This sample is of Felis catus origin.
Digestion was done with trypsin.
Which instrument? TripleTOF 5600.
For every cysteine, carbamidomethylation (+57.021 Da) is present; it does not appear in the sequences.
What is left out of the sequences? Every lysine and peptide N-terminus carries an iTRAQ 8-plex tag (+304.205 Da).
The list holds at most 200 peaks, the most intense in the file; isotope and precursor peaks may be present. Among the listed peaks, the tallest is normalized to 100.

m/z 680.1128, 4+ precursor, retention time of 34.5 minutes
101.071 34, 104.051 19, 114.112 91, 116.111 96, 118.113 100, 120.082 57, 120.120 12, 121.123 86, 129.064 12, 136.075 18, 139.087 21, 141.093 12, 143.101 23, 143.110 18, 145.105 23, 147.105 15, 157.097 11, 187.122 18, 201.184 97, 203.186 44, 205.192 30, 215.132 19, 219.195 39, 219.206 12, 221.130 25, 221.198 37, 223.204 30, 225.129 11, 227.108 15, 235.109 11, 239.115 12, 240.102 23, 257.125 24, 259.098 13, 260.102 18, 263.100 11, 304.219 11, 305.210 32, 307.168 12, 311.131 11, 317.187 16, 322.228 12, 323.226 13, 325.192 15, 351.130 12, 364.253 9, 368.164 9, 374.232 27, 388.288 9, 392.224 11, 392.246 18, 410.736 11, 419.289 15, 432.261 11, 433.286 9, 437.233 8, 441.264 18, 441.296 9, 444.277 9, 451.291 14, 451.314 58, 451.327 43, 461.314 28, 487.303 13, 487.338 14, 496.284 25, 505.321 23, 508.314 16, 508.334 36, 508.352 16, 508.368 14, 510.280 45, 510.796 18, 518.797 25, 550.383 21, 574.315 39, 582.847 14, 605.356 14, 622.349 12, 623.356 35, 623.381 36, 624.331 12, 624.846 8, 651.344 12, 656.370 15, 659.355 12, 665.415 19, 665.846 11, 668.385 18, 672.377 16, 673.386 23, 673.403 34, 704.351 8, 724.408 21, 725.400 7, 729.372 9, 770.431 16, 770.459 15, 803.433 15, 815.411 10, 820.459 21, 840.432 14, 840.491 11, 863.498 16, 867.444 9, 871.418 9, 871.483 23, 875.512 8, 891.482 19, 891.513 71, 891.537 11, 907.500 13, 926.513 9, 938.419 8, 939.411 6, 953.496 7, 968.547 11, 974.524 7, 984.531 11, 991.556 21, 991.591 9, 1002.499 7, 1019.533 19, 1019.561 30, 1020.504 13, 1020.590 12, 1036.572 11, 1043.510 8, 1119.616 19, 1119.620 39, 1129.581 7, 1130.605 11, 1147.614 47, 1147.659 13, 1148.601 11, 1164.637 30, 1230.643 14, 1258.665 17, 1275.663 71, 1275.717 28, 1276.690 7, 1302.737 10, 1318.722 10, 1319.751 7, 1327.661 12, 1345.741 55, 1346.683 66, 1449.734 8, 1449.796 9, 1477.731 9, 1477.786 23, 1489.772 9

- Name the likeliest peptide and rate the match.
  RPDFAQQQAMQQLTFDGK (99%)

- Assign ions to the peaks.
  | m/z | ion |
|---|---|
| 101.071 | imm(Q) |
| 104.051 | imm(M) |
| 114.112 | reporter |
| 116.111 | reporter |
| 118.113 | reporter |
| 120.120 | reporter |
| 305.210 | tag ion |
| 410.736 | b4^2 |
| 451.314 | y1 |
| 461.314 | b1 |
| 508.334 | y2 |
| 510.280 | b6^2 |
| 574.315 | b7^2 |
| 605.356 | y3-H2O |
| 623.356 | y3 |
| 656.370 | b3-NH3 |
| 673.386 | b3 |
| 770.431 | y4 |
| 803.433 | b4-NH3 |
| 820.459 | b4 |
| 863.498 | a5 |
| 867.444 | b12^2 |
| 871.483 | y5 |
| 891.513 | b5 |
| 991.556 | a6 |
| 1019.561 | b6 |
| 1119.616 | a7 |
| 1129.581 | b7-H2O |
| 1130.605 | b7-NH3 |
| 1147.614 | b7 |
| 1258.665 | b8-NH3 |
| 1275.663 | b8 |
| 1346.683 | b9 |
| 1477.731 | b10 |

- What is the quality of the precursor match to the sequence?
  From the calculated m/z, 680.1127, an error of +0.2 ppm follows.